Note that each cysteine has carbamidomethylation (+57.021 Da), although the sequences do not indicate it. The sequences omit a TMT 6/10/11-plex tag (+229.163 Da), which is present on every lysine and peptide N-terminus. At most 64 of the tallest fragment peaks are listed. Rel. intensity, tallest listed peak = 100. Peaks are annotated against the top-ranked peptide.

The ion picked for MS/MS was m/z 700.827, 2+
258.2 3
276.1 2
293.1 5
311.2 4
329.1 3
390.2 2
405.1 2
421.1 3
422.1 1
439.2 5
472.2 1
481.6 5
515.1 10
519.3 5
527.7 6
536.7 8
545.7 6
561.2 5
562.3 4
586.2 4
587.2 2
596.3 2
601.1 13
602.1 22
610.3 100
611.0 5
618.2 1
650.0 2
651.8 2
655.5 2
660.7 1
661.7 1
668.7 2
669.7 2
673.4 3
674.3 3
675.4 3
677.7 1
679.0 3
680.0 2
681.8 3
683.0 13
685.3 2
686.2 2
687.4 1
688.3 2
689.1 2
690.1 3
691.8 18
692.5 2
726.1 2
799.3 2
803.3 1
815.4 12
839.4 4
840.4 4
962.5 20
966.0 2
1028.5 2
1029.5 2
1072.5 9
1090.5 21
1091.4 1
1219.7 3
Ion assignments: y2-H2O (293.1), y2 (311.2), y3-H2O (421.1), y3 (439.2), y4 (586.2), y4 iso1 (587.2), a4 (673.4), prec-H2O 2+ (691.8), b5 (815.4), b6 (962.5), b7-H2O (1072.5), b7 (1090.5), b7 iso1 (1091.4), b8 (1219.7)
Proposed peptide: DQEVNFQEY
Confidence: secure, 98%
Formula: C59[13C]4H90N13[15N]O22
Calculated monoisotopic mass: 1399.6459 Da
Matched intensity: 28%
Cleavages seen: 4 of 8
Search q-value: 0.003
From protein: Protein S100-A6 (S100a6, P05964)
Neutral mass: 1399.639 Da
Residues the ladder does not order: D1-N5

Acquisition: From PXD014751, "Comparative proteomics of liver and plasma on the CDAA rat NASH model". The sample originates from Rattus norvegicus. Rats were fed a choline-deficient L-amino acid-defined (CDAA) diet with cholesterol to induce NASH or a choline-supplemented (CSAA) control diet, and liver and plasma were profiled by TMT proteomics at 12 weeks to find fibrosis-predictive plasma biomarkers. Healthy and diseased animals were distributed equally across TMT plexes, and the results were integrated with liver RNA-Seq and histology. Sample details: strain: Han Wistar (RjHan:WI); time: 12 weeks on diet; diet: CDAA and CSAA animals mixed in one TMT plex. Enzyme: trypsin. Acquisition: CID on Orbitrap Fusion Lumos. Fragment tolerance: 0.5 m/z.